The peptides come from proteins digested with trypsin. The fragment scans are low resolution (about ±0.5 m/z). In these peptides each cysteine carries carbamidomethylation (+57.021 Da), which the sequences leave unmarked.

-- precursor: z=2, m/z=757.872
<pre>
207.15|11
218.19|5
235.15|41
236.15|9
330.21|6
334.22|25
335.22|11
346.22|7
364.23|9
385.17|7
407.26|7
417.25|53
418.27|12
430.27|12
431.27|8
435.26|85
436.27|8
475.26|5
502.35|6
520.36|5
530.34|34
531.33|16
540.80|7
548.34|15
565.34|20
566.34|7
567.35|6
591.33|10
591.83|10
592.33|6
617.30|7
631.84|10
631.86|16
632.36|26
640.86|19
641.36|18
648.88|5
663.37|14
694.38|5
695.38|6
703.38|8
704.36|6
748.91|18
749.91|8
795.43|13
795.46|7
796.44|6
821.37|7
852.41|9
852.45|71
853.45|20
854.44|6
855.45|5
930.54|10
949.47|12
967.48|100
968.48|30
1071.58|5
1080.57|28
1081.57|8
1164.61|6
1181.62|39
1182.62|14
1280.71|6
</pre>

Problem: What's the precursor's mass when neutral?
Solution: Using (m/z − 1.00728) × 2, the mass is 1513.729 Da.

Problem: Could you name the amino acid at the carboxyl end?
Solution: Lysine (K).

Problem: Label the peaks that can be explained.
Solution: 207.15 -> a2; 218.19 -> y2; 235.15 -> b2; 330.21 -> y3-17; 334.22 -> b3; 407.26 -> a4; 417.25 -> b4-18; 418.27 -> y4; 435.26 -> b4; 436.27 -> b4 isotope; 475.26 -> y9-18(2+); 520.36 -> a5; 530.34 -> b5-18; 531.33 -> b5-18 isotope; 540.80 -> y10(2+); 548.34 -> b5; 565.34 -> y5; 566.34 -> y5 isotope; 591.33 -> y11(2+); 631.86 -> y12-18(2+); 640.86 -> y12(2+); 663.37 -> b6; 694.38 -> y6; 748.91 -> p-18(2+); 795.43 -> y7; 821.37 -> b8; 852.45 -> y8; 853.45 -> y8 isotope; 949.47 -> y9-18; 967.48 -> y9; 968.48 -> y9 isotope; 1080.57 -> y10; 1081.57 -> y10 isotope; 1164.61 -> y11-17; 1181.62 -> y11; 1182.62 -> y11 isotope; 1280.71 -> y12

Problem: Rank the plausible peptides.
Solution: AYVTIDGTEFAEAK
Match confidence: 99%

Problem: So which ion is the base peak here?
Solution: The peak at m/z 967.48 is assigned to y9, which represents the last 9 residues (DGTEFAEAK), charge 1+.

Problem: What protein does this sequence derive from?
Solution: Vacuolar protein sorting/targeting protein VPS10 (PEP1, P32319), residues 951 to 964 (shared; other genes: 1).